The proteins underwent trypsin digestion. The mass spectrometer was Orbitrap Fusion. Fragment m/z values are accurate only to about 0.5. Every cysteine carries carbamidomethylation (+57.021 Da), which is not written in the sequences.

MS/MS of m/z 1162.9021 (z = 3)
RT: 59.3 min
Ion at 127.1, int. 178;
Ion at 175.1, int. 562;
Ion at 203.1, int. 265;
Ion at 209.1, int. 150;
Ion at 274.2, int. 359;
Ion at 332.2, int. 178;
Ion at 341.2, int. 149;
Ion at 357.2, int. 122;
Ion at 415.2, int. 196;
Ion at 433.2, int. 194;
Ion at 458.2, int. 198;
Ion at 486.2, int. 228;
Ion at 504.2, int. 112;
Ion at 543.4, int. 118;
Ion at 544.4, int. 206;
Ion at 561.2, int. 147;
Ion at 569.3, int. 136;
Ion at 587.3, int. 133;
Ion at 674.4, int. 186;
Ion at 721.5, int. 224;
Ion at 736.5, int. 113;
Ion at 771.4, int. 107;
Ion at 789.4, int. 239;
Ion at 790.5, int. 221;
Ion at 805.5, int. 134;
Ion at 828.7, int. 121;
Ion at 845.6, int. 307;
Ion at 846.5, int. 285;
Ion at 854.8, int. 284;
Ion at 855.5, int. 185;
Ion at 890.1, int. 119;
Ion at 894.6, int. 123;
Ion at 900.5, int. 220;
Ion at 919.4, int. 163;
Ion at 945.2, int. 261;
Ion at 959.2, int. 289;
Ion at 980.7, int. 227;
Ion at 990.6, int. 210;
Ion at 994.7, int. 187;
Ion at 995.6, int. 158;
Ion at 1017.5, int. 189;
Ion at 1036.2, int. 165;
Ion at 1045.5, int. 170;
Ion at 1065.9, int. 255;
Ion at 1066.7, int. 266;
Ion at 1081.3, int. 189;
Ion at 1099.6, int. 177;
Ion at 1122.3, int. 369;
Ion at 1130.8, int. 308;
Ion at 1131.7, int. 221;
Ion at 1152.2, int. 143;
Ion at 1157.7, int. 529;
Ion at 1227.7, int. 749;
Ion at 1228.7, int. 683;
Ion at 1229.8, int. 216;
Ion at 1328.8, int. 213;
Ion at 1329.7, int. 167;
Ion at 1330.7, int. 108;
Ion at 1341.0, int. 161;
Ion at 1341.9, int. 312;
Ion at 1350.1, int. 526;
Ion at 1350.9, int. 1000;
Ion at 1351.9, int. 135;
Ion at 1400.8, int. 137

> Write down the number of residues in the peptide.
34 amino acid residues.

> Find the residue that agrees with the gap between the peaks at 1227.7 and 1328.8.
Gap: 101.1 | Match: threonine (T) | Residue mass: 101.0

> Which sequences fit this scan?
AMETAGLDPKDIDHVNAHATATPIGDTAEANALR
Probability: 99%
Other possibilities: -

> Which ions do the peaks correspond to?
| m/z | ion |
|---|---|
| 175.1 | y1 or a2 |
| 203.1 | b2 |
| 332.2 | b3 |
| 415.2 | b4-H2O |
| 433.2 | b4 |
| 486.2 | b5-H2O |
| 504.2 | b5 |
| 543.4 | b6-H2O |
| 544.4 | y5 |
| 561.2 | b6 |
| 674.4 | b7 |
| 771.4 | b8-H2O |
| 789.4 | b8 |
| 845.6 | y8 |
| 854.8 | b16 2+ or y17 2+ |
| 890.1 | b17 2+ |
| 900.5 | y26 3+ |
| 1017.5 | y10 |
| 1065.9 | y21 2+ |
| 1130.8 | b22 2+ or y11 |
| 1227.7 | y12 |
| 1228.7 | y12 M+1 |
| 1328.8 | y13 |
| 1329.7 | y13 M+1 |
| 1350.1 | y26 2+ |